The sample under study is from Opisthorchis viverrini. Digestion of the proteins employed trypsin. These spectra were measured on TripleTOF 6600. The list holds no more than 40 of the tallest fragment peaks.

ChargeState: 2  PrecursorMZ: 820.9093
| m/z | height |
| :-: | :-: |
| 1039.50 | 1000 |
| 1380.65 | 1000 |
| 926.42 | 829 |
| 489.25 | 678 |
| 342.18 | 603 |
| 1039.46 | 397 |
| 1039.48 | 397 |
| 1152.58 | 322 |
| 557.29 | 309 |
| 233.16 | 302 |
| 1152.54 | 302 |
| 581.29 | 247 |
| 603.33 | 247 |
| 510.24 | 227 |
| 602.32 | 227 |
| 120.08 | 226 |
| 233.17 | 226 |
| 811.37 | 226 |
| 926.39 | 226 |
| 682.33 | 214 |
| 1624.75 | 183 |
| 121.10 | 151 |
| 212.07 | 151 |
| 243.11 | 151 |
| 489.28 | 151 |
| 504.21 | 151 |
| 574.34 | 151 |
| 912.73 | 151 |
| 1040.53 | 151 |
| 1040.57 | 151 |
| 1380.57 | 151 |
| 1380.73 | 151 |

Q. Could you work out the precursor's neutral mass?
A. It is 1639.804 Da, since (m/z − 1.00728) × 2 gives that value.

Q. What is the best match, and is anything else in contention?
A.
  FINNLLDETAFSEK | 0.99

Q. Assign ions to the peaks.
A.
120.08: F immonium
233.17: a2
489.25: b4
510.24: y4
581.29: y5
602.32: b5
682.33: y6
811.37: y7
926.42: y8
1039.50: y9
1152.58: y10
1380.65: y12

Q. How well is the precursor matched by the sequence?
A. The error is -3.2 ppm relative to the theoretical m/z of 820.9120.